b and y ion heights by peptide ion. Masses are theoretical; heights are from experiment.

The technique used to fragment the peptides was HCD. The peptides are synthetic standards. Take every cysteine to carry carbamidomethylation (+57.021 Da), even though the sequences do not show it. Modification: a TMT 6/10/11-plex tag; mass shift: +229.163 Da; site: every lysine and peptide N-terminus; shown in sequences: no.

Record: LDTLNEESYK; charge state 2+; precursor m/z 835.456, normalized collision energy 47
343.254 24 b1
376.276 30 y1
458.281 100 b2
539.339 10 y2
559.329 34 b3
626.371 12 y3
672.413 13 b4
755.414 5 y4
786.456 13 b5
884.456 2 y5
915.498 6 b6
998.499 3 y6
1044.541 3 b7

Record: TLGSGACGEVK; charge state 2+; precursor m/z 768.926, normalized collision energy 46
331.218 100 b1
376.276 79 y1
444.302 37 b2
475.344 34 y2
501.323 30 b3
588.355 25 b4
604.387 6 y3
645.377 38 b5
661.408 15 y4
716.414 17 b6
821.439 12 y5
876.445 9 b7
933.466 12 b8
949.497 6 y7
1062.509 16 b9
1093.551 6 y9

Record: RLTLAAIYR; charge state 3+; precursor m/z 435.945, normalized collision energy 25
175.119 53 y1
193.639 17 b1++
226.137 2 y3++
250.181 4 b2++
261.655 3 y4++
297.174 4 y5++
300.705 12 b3++
338.182 19 y2
357.247 11 b4++
386.271 2 b1
392.766 19 b5++
428.284 54 b6++
451.266 26 y3
484.826 100 b7++
522.303 56 y4
566.358 48 b8++
593.341 65 y5
706.425 16 y6
784.524 3 b5
807.472 9 y7
855.561 18 b6
920.556 5 y8
968.645 14 b7

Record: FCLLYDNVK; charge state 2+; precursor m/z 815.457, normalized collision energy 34
376.276 80 y1
377.239 49 b1
475.344 21 y2
537.269 52 b2
589.387 100 y3
650.353 56 b3
704.414 34 y4
763.437 59 b4
867.477 46 y5
926.501 17 b5
980.561 25 y6
1041.528 48 b6
1093.646 11 y7
1155.571 15 b7
1253.676 13 y8
1254.639 14 b8

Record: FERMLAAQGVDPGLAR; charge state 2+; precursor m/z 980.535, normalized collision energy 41
175.119 27 y1
246.156 2 y2
377.239 5 b1
416.262 1 y4
506.281 6 b2
513.314 100 y5
588.823 1 b8++
662.382 3 b3
724.382 5 b11++
1048.581 1 b7
1233.661 1 b9
1447.756 5 b11

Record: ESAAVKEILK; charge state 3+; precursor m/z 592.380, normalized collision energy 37
359.213 47 b1
376.276 68 y1
446.245 20 b2
489.360 51 y2
517.282 26 b3
522.826 34 b6++
544.876 28 y5++
587.348 100 b7++
588.319 33 b4
594.410 23 y6++
602.444 48 y3
629.929 30 y7++
643.890 72 b8++
665.447 19 y8++
687.387 25 b5
700.432 47 b9++
708.963 84 y9++
731.486 39 y4

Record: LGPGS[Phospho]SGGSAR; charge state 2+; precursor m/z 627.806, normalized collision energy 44
175.119 100 y1
246.156 12 y2
333.188 6 y3
343.254 51 b1
390.210 5 y4
400.276 40 b2
447.231 15 y5
534.263 13 y6
554.350 10 b4

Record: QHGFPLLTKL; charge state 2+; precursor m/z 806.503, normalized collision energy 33
358.229 69 b1
489.360 15 y2
495.288 37 b2
552.309 30 b3
590.407 21 y3
627.892 22 y9++
699.378 64 b4
703.492 16 y4
740.956 41 b9++
909.514 10 b6
913.628 100 y6
1022.598 11 b7
1060.697 17 y7
1117.718 39 y8
1123.646 4 b8
1254.777 36 y9

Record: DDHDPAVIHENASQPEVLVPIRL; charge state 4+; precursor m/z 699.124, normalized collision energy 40
249.674 6 y4++
288.203 9 y2
299.145 16 b3++
345.197 13 b1
356.659 52 b4++
405.185 10 b5++
440.704 33 b6++
460.224 40 b2
490.238 31 b7++
491.570 13 b11+++
498.340 100 y4
515.249 9 b12+++
546.780 12 b8++
586.946 8 b14+++
597.283 15 b3
597.408 55 y5
615.309 14 b9++
679.831 20 b10++
710.492 62 y6
712.310 91 b4
736.852 27 b11++
772.371 42 b12++
809.561 40 y7
815.887 12 b13++
879.916 23 b14++
880.400 26 b6
938.603 11 y8
979.468 27 b7
1035.656 28 y9
1092.552 27 b8